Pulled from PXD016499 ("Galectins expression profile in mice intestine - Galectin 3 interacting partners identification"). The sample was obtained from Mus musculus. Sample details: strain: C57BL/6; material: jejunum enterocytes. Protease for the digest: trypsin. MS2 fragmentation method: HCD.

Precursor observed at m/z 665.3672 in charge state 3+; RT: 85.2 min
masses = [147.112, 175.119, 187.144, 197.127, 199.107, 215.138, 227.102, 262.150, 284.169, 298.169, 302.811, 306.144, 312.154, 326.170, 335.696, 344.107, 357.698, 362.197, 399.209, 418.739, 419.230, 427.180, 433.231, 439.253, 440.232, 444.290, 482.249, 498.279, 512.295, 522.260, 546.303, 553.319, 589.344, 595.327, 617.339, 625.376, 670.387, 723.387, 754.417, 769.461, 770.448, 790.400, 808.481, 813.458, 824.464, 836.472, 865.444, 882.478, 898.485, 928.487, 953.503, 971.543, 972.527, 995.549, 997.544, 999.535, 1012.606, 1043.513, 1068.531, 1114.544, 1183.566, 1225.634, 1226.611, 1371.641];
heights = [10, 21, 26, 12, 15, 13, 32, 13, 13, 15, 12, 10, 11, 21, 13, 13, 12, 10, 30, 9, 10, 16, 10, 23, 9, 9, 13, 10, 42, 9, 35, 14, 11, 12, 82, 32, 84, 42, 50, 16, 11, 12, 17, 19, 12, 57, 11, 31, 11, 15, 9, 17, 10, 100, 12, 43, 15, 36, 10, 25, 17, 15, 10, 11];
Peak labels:
y1 +R: 175.119
y4 +VLG: 444.290
y6 +PE: 670.387
y6 2+: 335.696
y7 +V: 769.461
y9 +PE: 995.549
y9 2+: 498.279
b4: 482.249
b5 +I: 595.327
b5 2+: 298.169
b6 +Q: 723.387
b6 2+: 362.197
b7 +L: 836.472
b7 2+: 418.739
b8 +Y: 999.535
b10 +PE: 1225.634
a7: 808.481
a8: 971.543
precursor 2+: 997.544
internal-PEV: 326.170
internal-PEVL: 439.253
Best candidate: [Delta:H(2)C(2)]-RGQNIQLYPEVPEVLGR [60%]